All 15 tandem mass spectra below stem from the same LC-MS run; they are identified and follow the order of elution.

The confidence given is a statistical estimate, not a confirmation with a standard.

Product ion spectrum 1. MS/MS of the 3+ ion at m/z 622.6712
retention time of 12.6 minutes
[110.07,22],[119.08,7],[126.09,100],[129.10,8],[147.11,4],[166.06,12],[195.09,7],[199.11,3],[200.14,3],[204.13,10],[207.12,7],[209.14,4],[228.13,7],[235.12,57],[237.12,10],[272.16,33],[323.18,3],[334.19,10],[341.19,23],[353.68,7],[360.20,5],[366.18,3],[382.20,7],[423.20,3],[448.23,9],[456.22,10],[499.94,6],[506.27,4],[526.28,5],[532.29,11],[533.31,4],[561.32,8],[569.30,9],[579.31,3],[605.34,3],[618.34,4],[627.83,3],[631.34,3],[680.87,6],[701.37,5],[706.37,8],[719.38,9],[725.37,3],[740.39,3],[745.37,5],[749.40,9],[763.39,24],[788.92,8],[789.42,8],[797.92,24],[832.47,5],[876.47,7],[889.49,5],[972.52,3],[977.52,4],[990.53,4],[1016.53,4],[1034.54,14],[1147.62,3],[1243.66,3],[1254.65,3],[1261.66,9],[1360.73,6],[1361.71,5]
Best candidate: TK[+42.0106]PHVNIGTIGHIDHGK
Estimated confidence: very high
Not ruled out: nothing close
Molecular formula: C82H132N26O24 | Calculated monoisotopic mass: 1864.9908 Da | Matched intensity: 89% | Bond coverage: 15 of 16
Fragment matches:
110.07 → immonium H
126.09 → immonium K(ac)-NH3
129.10 → y1-H2O
147.11 → y1
195.09 → int GH
200.14 → int NI-CO
204.13 → y2
207.12 → int PH-CO
228.13 → int NI
235.12 → int PH
272.16 → b2
323.18 → y3-H2O
334.19 → int PHV
341.19 → y3
353.68 → y6^2
360.20 → b6^2
366.18 → int HID
382.20 → y7^2
423.20 → int GHID
448.23 → int PHVN
456.22 → y4
499.94 → y14^3
506.27 → b4
532.29 → y15^3
569.30 → y5
605.34 → b5
618.34 → int PHVNIG
631.34 → y12^2
680.87 → y13^2
701.37 → b6-H2O
706.37 → y6
719.38 → b6
740.39 → y14-H2O^2
745.37 → y7-H2O
749.40 → y14^2
763.39 → y7
788.92 → y15-H2O^2
789.42 → y15-H2O^2 M+1
797.92 → y15^2
832.47 → b7
876.47 → y8
889.49 → b8
972.52 → b9-H2O
977.52 → y9
990.53 → b9
1016.53 → y10-H2O
1034.54 → y10
1147.62 → y11
1243.66 → y12-H2O
1261.66 → y12
1360.73 → y13

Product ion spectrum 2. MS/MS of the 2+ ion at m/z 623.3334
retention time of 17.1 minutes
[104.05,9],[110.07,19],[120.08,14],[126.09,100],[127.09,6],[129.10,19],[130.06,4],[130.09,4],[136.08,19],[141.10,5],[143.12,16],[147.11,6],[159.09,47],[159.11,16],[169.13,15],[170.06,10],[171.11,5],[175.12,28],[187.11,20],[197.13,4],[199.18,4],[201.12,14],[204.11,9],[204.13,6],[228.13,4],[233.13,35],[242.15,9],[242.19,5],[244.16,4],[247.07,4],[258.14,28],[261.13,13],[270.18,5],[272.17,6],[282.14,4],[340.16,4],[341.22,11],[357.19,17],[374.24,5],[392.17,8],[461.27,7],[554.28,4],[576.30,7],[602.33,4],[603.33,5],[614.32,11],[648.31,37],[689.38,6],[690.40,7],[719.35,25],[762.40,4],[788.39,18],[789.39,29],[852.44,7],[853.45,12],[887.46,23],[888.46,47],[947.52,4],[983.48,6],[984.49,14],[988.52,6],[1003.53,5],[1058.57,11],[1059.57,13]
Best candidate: SVAVK[+42.0106]APGFGDR
Estimated confidence: high
Not ruled out: nothing close
Molecular formula: C55H88N16O17 | Calculated monoisotopic mass: 1244.6513 Da | Matched intensity: 37% | Bond coverage: 5 of 11
Fragment matches:
120.08 → immonium F
126.09 → immonium K(ac)-NH3
143.12 → immonium K(ac)
159.11 → a2
175.12 → y1
187.11 → b2
258.14 → b3
270.18 → int VAV
341.22 → int AVK[+42.0106]
648.31 → y6
719.35 → y7
988.52 → y9
1059.57 → y10

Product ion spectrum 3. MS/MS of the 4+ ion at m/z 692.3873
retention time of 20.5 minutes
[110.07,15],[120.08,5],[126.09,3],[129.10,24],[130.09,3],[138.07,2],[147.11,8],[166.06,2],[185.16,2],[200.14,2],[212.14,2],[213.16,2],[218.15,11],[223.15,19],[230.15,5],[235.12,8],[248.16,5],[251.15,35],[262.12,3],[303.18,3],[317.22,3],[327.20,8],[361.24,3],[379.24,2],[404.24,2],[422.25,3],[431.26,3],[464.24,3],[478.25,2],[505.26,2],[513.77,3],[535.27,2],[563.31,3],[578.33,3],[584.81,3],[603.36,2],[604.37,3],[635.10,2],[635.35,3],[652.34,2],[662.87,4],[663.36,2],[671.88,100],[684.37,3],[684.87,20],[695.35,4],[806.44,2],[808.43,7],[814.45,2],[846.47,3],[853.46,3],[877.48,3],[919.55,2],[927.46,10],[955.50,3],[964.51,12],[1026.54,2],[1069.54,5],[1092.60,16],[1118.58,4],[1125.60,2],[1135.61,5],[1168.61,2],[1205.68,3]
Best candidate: TKPHVNIGTIGHIDHGK[+42.0106]TTLTAAITK
Estimated confidence: high
Not ruled out: nothing close
Molecular formula: C122H204N36O37 | Calculated monoisotopic mass: 2765.5188 Da | Matched intensity: 21% | Bond coverage: 7 of 25
Fragment matches:
110.07 → immonium H
126.09 → immonium K(ac)-NH3
129.10 → y1-H2O
130.09 → y1-NH3
147.11 → y1
212.14 → b2-H2O
230.15 → b2
248.16 → y2
327.20 → b3
604.37 → y6
635.10 → y24^4
635.35 → y24^4 M+1
846.47 → y24^3
853.46 → y16^2
919.55 → y9

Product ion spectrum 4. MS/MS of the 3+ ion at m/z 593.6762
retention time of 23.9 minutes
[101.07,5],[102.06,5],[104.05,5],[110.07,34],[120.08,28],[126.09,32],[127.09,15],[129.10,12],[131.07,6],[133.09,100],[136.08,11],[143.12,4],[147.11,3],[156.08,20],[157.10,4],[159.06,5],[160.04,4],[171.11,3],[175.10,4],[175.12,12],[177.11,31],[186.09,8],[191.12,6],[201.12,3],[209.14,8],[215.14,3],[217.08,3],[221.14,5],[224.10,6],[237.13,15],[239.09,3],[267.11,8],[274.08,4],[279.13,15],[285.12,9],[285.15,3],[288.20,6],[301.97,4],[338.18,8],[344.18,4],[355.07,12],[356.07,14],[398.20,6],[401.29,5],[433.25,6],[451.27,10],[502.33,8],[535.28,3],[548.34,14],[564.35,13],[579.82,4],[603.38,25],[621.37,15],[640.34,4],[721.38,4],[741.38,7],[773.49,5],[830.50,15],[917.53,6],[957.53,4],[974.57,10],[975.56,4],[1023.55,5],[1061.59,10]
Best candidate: HVTLIGPSGSGK[+42.0106]TTILR
Estimated confidence: very high
Not ruled out: nothing close
Molecular formula: C78H135N23O24 | Calculated monoisotopic mass: 1778.0050 Da | Matched intensity: 38% | Bond coverage: 15 of 16
Fragment matches:
110.07 → immonium H
126.09 → immonium K(ac)-NH3
143.12 → immonium K(ac)
175.12 → y1
209.14 → a2
237.13 → b2
288.20 → y2
338.18 → b3
401.29 → y3
433.25 → b4-H2O
451.27 → b4
502.33 → y4
564.35 → b5
579.82 → y11^2
603.38 → y5
621.37 → b6
773.49 → y6
830.50 → y7
917.53 → y8
957.53 → y9-NH3
974.57 → y9
1061.59 → y10

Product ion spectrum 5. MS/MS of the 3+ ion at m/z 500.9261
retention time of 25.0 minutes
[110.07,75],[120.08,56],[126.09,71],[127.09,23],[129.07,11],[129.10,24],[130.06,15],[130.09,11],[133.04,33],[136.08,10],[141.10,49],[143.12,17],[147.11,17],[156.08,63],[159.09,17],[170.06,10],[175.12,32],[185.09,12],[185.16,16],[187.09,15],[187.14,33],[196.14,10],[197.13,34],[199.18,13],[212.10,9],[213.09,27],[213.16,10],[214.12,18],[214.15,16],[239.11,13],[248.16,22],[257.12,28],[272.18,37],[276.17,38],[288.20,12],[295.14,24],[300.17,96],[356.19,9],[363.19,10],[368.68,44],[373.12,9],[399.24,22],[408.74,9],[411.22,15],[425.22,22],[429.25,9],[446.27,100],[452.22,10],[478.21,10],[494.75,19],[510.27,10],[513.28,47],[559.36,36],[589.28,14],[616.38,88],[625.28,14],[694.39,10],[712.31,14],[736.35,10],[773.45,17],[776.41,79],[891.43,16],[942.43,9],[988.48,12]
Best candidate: LWVNPDC[+57.0215]GLK[+42.0106]TR
Estimated confidence: very high
Not ruled out: nothing close
Molecular formula: C66H105N19O19S | Calculated monoisotopic mass: 1499.7555 Da | Matched intensity: 46% | Bond coverage: 10 of 11
Fragment matches:
126.09 → immonium K(ac)-NH3
133.04 → immonium C(cam)
143.12 → immonium K(ac)
159.09 → immonium W
175.12 → y1
272.18 → a2
276.17 → y2
300.17 → b2
373.12 → int PDC[+57.0215]
399.24 → b3
429.25 → y3-NH3
446.27 → y3
494.75 → y8^2
513.28 → b4
559.36 → y4
616.38 → y5
776.41 → y6
891.43 → y7
988.48 → y8

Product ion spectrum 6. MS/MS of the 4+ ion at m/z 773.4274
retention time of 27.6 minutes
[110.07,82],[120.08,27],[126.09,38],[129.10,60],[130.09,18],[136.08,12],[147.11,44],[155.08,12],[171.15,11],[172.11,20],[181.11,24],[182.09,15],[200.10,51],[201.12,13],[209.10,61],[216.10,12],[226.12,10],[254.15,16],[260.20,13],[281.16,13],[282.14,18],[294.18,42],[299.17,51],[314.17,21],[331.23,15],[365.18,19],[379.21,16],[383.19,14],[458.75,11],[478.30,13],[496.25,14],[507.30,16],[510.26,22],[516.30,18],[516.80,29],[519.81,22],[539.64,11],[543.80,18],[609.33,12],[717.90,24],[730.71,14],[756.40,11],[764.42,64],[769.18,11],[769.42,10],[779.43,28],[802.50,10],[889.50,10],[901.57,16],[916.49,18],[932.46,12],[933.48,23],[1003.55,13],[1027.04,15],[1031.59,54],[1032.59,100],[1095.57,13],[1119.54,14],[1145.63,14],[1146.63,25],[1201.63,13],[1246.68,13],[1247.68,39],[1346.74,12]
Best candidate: HAGLKPVVVHGGGPQISAALDK[+42.0106]HGIVSEFK
Estimated confidence: very high
Not ruled out: nothing close
Molecular formula: C140H224N40O39 | Calculated monoisotopic mass: 3089.6774 Da | Matched intensity: 43% | Bond coverage: 15 of 29
Fragment matches:
110.07 → immonium H
120.08 → immonium F
126.09 → immonium K(ac)-NH3
129.10 → y1-H2O
130.09 → y1-NH3
147.11 → y1
181.11 → a2
209.10 → b2
294.18 → y2
379.21 → b4
458.75 → y8^2
507.30 → b5
510.26 → y4
519.81 → b10^2
543.80 → y9^2
609.33 → y5
717.90 → b15^2
730.71 → y21^3
779.43 → y7
802.50 → b8
916.49 → y8
1027.04 → y20^2
1095.57 → y21^2
1201.63 → y10

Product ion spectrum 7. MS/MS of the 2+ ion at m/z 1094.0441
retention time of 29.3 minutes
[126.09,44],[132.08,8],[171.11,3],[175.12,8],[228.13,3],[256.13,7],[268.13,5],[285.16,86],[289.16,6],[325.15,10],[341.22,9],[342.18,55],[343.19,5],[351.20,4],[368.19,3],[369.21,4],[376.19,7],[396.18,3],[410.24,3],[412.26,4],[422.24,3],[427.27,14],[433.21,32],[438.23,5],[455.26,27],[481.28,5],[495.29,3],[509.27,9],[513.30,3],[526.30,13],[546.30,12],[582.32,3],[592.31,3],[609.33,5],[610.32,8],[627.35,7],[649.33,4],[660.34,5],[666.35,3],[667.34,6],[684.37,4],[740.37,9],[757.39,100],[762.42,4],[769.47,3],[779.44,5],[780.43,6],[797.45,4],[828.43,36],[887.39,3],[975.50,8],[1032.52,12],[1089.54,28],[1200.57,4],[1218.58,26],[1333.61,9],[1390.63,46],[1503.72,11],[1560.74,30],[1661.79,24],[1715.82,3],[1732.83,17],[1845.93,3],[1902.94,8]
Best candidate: NK[+42.0106]GLATGLGDEGGFAPNLGSNR
Estimated confidence: very high
Not ruled out: nothing close
Molecular formula: C92H147N29O33 | Calculated monoisotopic mass: 2186.0716 Da | Matched intensity: 91% | Bond coverage: 20 of 21
Fragment matches:
126.09 → immonium K(ac)-NH3
171.11 → int GL
175.12 → y1
228.13 → int K[+42.0106]G
268.13 → b2-NH3
285.16 → b2
289.16 → y2
325.15 → b3-NH3
341.22 → int K[+42.0106]GL
342.18 → b3
376.19 → y3
412.26 → int K[+42.0106]GLA
427.27 → a4
433.21 → y4
438.23 → b4-NH3
455.26 → b4
509.27 → b5-NH3
526.30 → b5
546.30 → y5
609.33 → b6-H2O
610.32 → b6-NH3
627.35 → b6
660.34 → y6
666.35 → b7-H2O
667.34 → b7-NH3
684.37 → b7
740.37 → y7-NH3
757.39 → y7
779.44 → b8-H2O
780.43 → b8-NH3
797.45 → b8
828.43 → y8
975.50 → y9
1032.52 → y10
1089.54 → y11
1200.57 → y12-H2O
1218.58 → y12
1333.61 → y13
1390.63 → y14
1503.72 → y15
1560.74 → y16
1661.79 → y17
1732.83 → y18
1902.94 → y20

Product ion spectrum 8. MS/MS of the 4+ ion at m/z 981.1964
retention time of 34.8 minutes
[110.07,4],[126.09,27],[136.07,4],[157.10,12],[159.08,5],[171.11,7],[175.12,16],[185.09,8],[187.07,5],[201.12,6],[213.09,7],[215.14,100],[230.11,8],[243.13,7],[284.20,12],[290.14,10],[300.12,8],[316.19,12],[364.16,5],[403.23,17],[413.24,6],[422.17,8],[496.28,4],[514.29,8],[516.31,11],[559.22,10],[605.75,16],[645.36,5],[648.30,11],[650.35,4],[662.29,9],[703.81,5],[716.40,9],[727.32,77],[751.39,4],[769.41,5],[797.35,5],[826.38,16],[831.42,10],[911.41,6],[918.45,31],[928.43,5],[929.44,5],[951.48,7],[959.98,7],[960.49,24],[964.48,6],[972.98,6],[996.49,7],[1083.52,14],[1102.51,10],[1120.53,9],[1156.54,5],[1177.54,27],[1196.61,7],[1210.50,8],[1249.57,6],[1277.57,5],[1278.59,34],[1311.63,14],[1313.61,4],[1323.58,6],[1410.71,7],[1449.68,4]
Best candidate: SPDGSIEHTGDNLTGEGDGDDESLLVDLSK[+42.0106]VPAHC[+57.0215]DK
Estimated confidence: high
Not ruled out: nothing close
Molecular formula: C161H253N45O67S | Calculated monoisotopic mass: 3920.7494 Da | Matched intensity: 40% | Bond coverage: 15 of 36
Fragment matches:
110.07 → immonium H
126.09 → immonium K(ac)-NH3
157.10 → a2
185.09 → b2
300.12 → b3
364.16 → y6^2
422.17 → y3
559.22 → y4
605.75 → b12^2
662.29 → b13^2
703.81 → b14-H2O^2
727.32 → y6
826.38 → y7
918.45 → y16-NH3^2
996.49 → y8
1083.52 → y9
1156.54 → y21^2
1196.61 → y10
1210.50 → b12
1249.57 → y23^2
1311.63 → y11
1323.58 → b13
1410.71 → y12

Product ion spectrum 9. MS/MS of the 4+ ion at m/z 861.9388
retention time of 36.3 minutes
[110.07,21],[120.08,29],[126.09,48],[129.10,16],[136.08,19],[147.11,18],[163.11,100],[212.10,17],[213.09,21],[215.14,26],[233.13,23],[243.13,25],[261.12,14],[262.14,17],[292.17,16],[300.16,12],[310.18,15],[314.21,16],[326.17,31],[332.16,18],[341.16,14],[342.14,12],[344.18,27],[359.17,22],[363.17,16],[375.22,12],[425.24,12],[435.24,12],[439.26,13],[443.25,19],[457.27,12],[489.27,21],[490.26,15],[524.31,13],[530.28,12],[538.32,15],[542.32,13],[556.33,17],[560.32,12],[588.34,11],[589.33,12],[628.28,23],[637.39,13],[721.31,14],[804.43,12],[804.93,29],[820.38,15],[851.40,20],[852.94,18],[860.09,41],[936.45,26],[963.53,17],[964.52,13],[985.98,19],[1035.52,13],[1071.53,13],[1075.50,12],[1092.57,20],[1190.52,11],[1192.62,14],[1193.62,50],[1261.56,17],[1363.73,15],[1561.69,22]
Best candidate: IETIVVPDPGPGEAVVK[+42.0106]IQAC[+57.0215]GVC[+57.0215]HTDLHYK
Estimated confidence: high
Not ruled out: nothing close
Molecular formula: C152H242N40O47S2 | Calculated monoisotopic mass: 3443.7217 Da | Matched intensity: 41% | Bond coverage: 13 of 30
Fragment matches:
110.07 → immonium H
126.09 → immonium K(ac)-NH3
129.10 → y1-H2O
136.08 → immonium Y
147.11 → y1
212.10 → int GPG
215.14 → a2
243.13 → b2
310.18 → y2
314.21 → int TIV
326.17 → b3-H2O
344.18 → b3
439.26 → b4-H2O
443.25 → int ETIV
457.27 → b4
538.32 → b5-H2O
556.33 → b5
560.32 → y4
637.39 → b6-H2O
851.40 → y14^2
860.09 → y23^3
936.45 → y15^2
964.52 → b9
985.98 → y16^2
1035.52 → y17^2

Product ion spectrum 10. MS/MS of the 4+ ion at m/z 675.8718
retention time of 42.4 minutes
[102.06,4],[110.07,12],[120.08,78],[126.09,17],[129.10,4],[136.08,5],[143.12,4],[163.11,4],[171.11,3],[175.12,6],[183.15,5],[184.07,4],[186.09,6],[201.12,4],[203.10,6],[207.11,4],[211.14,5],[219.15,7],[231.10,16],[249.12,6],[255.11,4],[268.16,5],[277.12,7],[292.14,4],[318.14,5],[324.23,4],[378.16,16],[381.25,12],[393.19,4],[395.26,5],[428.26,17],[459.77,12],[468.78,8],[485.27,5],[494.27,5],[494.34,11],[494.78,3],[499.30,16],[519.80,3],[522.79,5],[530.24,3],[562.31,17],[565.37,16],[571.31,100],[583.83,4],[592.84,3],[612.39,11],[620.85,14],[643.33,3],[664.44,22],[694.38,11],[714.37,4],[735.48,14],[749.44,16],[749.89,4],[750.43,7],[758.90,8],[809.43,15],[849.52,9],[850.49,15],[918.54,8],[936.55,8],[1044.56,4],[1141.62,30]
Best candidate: K[+42.0106]PIIAVANSFTEFVPGHTHLAPVGR
Estimated confidence: high
Not ruled out: [+42.0106]-KPIIAVANSFTEFVPGHTHLAPVGR (very low)
Molecular formula: C125H194N34O33 | Calculated monoisotopic mass: 2699.4548 Da | Matched intensity: 90% | Bond coverage: 20 of 24
Fragment matches (first sequence):
102.06 → immonium E
110.07 → immonium H
120.08 → immonium F
126.09 → immonium K(ac)-NH3
143.12 → a1
171.11 → int AV
175.12 → y1
183.15 → int PI-CO
186.09 → int AN
203.10 → int TE-CO
211.14 → int PI
231.10 → int TE
249.12 → int FT
268.16 → b2
277.12 → int EF
292.14 → int PGH
324.23 → int PII
378.16 → int FTE
381.25 → b3
393.19 → int PGHT
395.26 → int PIIA
428.26 → y4
459.77 → b9-H2O^2
468.78 → b9^2
485.27 → y9-H2O^2
494.27 → y9^2
499.30 → y5
522.79 → y10^2
562.31 → y11-H2O^2
565.37 → b5
571.31 → y11^2
583.83 → b11-H2O^2
592.84 → b11^2
612.39 → y6
620.85 → y12^2
643.33 → int PGHTHL
664.44 → b6
694.38 → y13^2
735.48 → b7
749.44 → y7
749.89 → y14-H2O^2
758.90 → y14^2
809.43 → y15^2
849.52 → b8
850.49 → y8
918.54 → b9-H2O
936.55 → b9
1044.56 → y10
1141.62 → y11

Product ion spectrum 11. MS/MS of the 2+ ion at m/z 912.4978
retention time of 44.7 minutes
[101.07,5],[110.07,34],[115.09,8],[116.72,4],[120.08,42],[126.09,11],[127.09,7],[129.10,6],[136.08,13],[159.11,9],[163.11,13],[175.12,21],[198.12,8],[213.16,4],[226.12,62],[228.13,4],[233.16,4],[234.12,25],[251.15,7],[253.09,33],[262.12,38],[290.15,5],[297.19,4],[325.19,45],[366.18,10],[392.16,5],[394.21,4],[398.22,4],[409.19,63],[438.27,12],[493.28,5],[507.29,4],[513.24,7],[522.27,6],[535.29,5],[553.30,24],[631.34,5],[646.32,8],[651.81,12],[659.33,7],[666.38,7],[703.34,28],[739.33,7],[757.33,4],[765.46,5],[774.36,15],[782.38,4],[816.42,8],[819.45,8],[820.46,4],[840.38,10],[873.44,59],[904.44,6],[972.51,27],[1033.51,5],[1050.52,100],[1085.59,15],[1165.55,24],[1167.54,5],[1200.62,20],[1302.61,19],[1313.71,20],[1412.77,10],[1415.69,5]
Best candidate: SVPQVLDLVGLGGK[+42.0106]EDR
Estimated confidence: very high
Not ruled out: nothing close
Molecular formula: C79H134N22O27 | Calculated monoisotopic mass: 1822.9789 Da | Matched intensity: 35% | Bond coverage: 12 of 16
Fragment matches:
101.07 → immonium Q
126.09 → immonium K(ac)-NH3
159.11 → a2
175.12 → y1
228.13 → int GLG
290.15 → y2
325.19 → int VPQ
394.21 → b4-H2O
438.27 → int PQVL
493.28 → b5-H2O
553.30 → int PQVLD
646.32 → y5
666.38 → int PQVLDL
703.34 → y6
816.42 → y7
819.45 → y15^2
873.44 → y8
972.51 → y9
1085.59 → y10
1200.62 → y11
1313.71 → y12
1412.77 → y13

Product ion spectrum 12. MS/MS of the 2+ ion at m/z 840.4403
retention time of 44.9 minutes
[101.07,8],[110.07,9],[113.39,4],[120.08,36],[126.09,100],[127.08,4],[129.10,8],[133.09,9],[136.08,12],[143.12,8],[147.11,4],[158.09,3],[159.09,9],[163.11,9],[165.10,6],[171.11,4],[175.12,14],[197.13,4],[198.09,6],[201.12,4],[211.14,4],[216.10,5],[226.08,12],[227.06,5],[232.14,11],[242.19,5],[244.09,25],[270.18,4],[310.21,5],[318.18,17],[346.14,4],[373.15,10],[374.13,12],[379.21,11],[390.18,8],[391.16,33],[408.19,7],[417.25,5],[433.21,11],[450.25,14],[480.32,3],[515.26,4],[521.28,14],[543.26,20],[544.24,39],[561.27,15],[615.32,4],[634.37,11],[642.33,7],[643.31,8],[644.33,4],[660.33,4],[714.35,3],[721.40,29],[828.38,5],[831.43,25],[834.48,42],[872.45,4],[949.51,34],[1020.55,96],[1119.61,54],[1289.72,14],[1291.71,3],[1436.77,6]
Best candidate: QDFK[+42.0106]VADLSLAAFGR
Estimated confidence: very high
Not ruled out: nothing close
Molecular formula: C76H118N20O23 | Calculated monoisotopic mass: 1678.8679 Da | Matched intensity: 85% | Bond coverage: 13 of 14
Fragment matches:
101.07 → a1
120.08 → immonium F
126.09 → immonium K(ac)-NH3
143.12 → immonium K(ac)
158.09 → y1-NH3
171.11 → int VA
175.12 → y1
201.12 → int LS
216.10 → a2
226.08 → b2-H2O
227.06 → b2-NH3
232.14 → y2
242.19 → int K[+42.0106]V-CO
244.09 → b2
270.18 → int K[+42.0106]V
318.18 → int FK[+42.0106]
373.15 → b3-H2O
374.13 → b3-NH3
379.21 → y3
391.16 → b3
417.25 → int FK[+42.0106]V
433.21 → int DFK[+42.0106]
450.25 → y4
521.28 → y5
543.26 → b4-H2O
544.24 → b4-NH3
561.27 → b4
634.37 → y6
642.33 → b5-H2O
643.31 → b5-NH3
660.33 → b5
721.40 → y7
828.38 → b7-H2O
831.43 → precursor-H2O^2
834.48 → y8
949.51 → y9
1020.55 → y10
1119.61 → y11
1289.72 → y12

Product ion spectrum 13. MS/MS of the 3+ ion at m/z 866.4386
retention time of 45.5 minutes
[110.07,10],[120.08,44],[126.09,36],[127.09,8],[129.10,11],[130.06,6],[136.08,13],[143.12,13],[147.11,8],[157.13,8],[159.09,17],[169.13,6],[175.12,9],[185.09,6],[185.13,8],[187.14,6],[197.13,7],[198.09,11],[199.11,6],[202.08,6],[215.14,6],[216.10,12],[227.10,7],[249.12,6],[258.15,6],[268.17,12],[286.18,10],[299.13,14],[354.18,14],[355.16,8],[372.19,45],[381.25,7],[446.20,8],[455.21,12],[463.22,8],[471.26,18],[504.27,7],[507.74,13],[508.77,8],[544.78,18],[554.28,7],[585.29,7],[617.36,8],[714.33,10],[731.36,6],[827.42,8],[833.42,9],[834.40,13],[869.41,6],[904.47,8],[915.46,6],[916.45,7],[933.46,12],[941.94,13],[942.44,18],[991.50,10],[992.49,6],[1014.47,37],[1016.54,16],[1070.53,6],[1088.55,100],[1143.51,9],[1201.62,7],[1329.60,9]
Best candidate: NSK[+42.0106]VSEFVFTNTLPSASELELDK
Estimated confidence: very high
Not ruled out: nothing close
Molecular formula: C115H181N27O41 | Calculated monoisotopic mass: 2596.2908 Da | Matched intensity: 60% | Bond coverage: 13 of 22
Fragment matches:
120.08 → immonium F
126.09 → immonium K(ac)-NH3
129.10 → y1-H2O
143.12 → immonium K(ac)
147.11 → y1
185.09 → int PS
187.14 → int TL-CO
197.13 → int TL-H2O
198.09 → int TN-H2O
202.08 → b2
215.14 → int TL
216.10 → int TN
249.12 → int FT
258.15 → int SK[+42.0106]
354.18 → b3-H2O
355.16 → b3-NH3
372.19 → b3
463.22 → int VSEF
471.26 → b4
504.27 → y4
544.78 → y10^2
585.29 → int PSASEL
617.36 → y5
833.42 → y7
834.40 → b7
904.47 → y8
915.46 → b8-H2O
916.45 → b8-NH3
933.46 → b8
991.50 → y9
1070.53 → y10-H2O
1088.55 → y10
1201.62 → y11

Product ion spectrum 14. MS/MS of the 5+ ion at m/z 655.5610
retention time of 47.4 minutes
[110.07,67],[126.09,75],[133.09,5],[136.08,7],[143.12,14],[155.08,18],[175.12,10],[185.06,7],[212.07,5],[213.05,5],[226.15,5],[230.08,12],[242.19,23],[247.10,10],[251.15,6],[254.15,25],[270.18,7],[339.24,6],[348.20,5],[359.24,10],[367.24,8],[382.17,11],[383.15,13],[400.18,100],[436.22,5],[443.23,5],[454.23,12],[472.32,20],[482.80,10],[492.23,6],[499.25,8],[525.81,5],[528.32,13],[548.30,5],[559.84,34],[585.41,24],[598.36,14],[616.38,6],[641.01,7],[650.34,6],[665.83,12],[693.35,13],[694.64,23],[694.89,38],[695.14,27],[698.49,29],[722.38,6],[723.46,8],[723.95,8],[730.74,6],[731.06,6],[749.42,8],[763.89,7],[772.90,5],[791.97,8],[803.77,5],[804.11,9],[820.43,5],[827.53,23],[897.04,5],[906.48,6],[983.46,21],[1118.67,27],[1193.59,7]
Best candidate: DNK[+42.0106]VPGVLYGHGSDPLHLTLPGHELLLALR
Estimated confidence: very high
Not ruled out: nothing close
Molecular formula: C149H237N41O42 | Calculated monoisotopic mass: 3272.7670 Da | Matched intensity: 69% | Bond coverage: 16 of 29
Fragment matches:
110.07 → immonium H
126.09 → immonium K(ac)-NH3
136.08 → immonium Y
143.12 → immonium K(ac)
155.08 → int PG
175.12 → y1
212.07 → b2-H2O
213.05 → b2-NH3
230.08 → b2
242.19 → int K[+42.0106]V-CO
251.15 → int LH
254.15 → int VPG
270.18 → int K[+42.0106]V
348.20 → int PLH
359.24 → y3
382.17 → b3-H2O
383.15 → b3-NH3
400.18 → b3
472.32 → y4
482.80 → y8^2
499.25 → b4
528.32 → y14^3
559.84 → y10^2
585.41 → y5
598.36 → y16^3
616.38 → y11^2
698.49 → y6
749.42 → y21^3
791.97 → y14^2
803.77 → y22^3
804.11 → y22^3 M+1
827.53 → y7
897.04 → y16^2
1118.67 → y10

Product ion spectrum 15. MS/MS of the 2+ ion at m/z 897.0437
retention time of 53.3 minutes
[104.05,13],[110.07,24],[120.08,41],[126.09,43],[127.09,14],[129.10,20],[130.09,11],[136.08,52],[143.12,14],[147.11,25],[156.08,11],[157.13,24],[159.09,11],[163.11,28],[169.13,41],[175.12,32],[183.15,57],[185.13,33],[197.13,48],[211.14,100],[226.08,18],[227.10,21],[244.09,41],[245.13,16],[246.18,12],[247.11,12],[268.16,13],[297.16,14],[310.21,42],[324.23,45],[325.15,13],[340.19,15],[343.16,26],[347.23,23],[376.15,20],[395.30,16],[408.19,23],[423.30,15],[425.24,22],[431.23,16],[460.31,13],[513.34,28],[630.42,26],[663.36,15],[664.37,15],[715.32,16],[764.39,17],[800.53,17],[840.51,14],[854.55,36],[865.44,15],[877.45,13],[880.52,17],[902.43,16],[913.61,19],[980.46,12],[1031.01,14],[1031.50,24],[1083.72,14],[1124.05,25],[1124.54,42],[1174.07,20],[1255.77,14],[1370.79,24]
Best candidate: LPLVDGDGILK[+42.0106]GLITVK
Estimated confidence: very high
Not ruled out: nothing close
Molecular formula: C83H145N19O24 | Calculated monoisotopic mass: 1792.0710 Da | Matched intensity: 40% | Bond coverage: 13 of 16
Fragment matches:
126.09 → immonium K(ac)-NH3
129.10 → y1-H2O
130.09 → y1-NH3
143.12 → immonium K(ac)
147.11 → y1
183.15 → a2
211.14 → b2
246.18 → y2
310.21 → int PLV
324.23 → b3
343.16 → int GDGI
347.23 → y3
395.30 → a4
423.30 → b4
425.24 → int PLVD
460.31 → y4
630.42 → y6
800.53 → y7
840.51 → y16^2
913.61 → y8
1083.72 → y10
1255.77 → y12
1370.79 → y13

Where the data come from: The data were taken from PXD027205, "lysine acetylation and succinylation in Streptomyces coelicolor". The biological source of the sample is Streptomyces coelicolor. For digestion, trypsin was used. MS2 spectra: HCD, acquired on Q Exactive HF-X.